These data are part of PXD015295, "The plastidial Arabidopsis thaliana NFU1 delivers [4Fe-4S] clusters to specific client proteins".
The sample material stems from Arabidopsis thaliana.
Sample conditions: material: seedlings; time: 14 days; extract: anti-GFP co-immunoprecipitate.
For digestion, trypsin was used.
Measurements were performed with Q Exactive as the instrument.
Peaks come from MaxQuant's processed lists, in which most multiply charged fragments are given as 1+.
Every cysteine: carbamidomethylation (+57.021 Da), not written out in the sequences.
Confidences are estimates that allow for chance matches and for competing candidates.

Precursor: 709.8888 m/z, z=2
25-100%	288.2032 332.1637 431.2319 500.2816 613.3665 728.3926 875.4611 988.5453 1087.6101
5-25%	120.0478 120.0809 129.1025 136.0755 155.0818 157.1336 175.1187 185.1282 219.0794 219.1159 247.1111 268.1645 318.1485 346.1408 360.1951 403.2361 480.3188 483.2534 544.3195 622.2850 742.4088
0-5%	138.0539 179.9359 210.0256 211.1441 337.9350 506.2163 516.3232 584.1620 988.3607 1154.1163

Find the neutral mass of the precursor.
Neutral mass: 1417.763 Da; formula: (m/z − 1.00728) × 2.

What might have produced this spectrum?
  LAM(ox)VLFDIPDIR [near certain, 99%]

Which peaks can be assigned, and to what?
120.0809 -> immonium F, 157.1336 -> a2+, 175.1187 -> y1+, 185.1282 -> b2+, 211.1441 -> internal IP, 219.0794 -> internal AM(ox), 219.1159 -> internal M(ox)V-CO, 247.1111 -> internal M(ox)V, 268.1645 -> b3-CH4SO+, 288.2032 -> y2+, 318.1485 -> internal AM(ox)V, 332.1637 -> b3+, 360.1951 -> internal M(ox)VL, 403.2361 -> a4+, 431.2319 -> b4+, 480.3188 -> b5-CH4SO+, 483.2534 -> y4-NH3+, 500.2816 -> y4+, 516.3232 -> a5+, 544.3195 -> b5+, 613.3665 -> y5+, 728.3926 -> y6+, 742.4088 -> b7-CH4SO+, 875.4611 -> y7+, 988.5453 -> y8+, 1087.6101 -> y9+